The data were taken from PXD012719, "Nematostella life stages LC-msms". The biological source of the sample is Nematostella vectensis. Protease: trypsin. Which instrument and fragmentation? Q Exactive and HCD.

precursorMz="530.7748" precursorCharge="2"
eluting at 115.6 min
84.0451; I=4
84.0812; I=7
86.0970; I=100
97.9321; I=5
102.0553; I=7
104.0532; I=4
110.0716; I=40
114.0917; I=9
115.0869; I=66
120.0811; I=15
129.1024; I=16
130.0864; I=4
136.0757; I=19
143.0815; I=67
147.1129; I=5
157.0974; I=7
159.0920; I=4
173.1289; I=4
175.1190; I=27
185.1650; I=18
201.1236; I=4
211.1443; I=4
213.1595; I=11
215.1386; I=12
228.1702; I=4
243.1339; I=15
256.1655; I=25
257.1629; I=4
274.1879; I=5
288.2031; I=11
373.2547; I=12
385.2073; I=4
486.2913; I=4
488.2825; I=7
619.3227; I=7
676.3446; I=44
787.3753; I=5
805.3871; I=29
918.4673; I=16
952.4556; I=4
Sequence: (+43.01)-VLEGMDVVR, probable, 90%
PTMs: carbamylation on the N-terminus | Elemental formula: C44H77N13O15S | Mass error: -3.0 ppm | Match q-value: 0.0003 | Measured neutral mass: 1059.535 Da | Order taken from the database: none
Fragment annotation:
84.0451; I=4 <Imm-E-18>
84.0812; I=7 <n/a>
86.0970; I=100 <Imm-L/I>
97.9321; I=5 <n/a>
102.0553; I=7 <Imm-E>
104.0532; I=4 <Imm-M>
110.0716; I=40 <n/a>
114.0917; I=9 <n/a>
115.0869; I=66 <a1>
120.0811; I=15 <n/a>
129.1024; I=16 <n/a>
130.0864; I=4 <n/a>
136.0757; I=19 <n/a>
143.0815; I=67 <b1>
147.1129; I=5 <n/a>
157.0974; I=7 <n/a>
159.0920; I=4 <n/a>
173.1289; I=4 <n/a>
175.1190; I=27 <y1>
185.1650; I=18 <n/a>
201.1236; I=4 <n/a>
211.1443; I=4 <n/a>
213.1595; I=11 <n/a>
215.1386; I=12 <internal LE-28>
228.1702; I=4 <a2>
243.1339; I=15 <internal LE>
256.1655; I=25 <b2>
257.1629; I=4 <y2-17>
274.1879; I=5 <y2>
288.2031; I=11 <n/a>
373.2547; I=12 <y3>
385.2073; I=4 <b3>
486.2913; I=4 <n/a>
488.2825; I=7 <y4>
619.3227; I=7 <y5>
676.3446; I=44 <y6>
787.3753; I=5 <n/a>
805.3871; I=29 <y7>
918.4673; I=16 <y8>
952.4556; I=4 <n/a>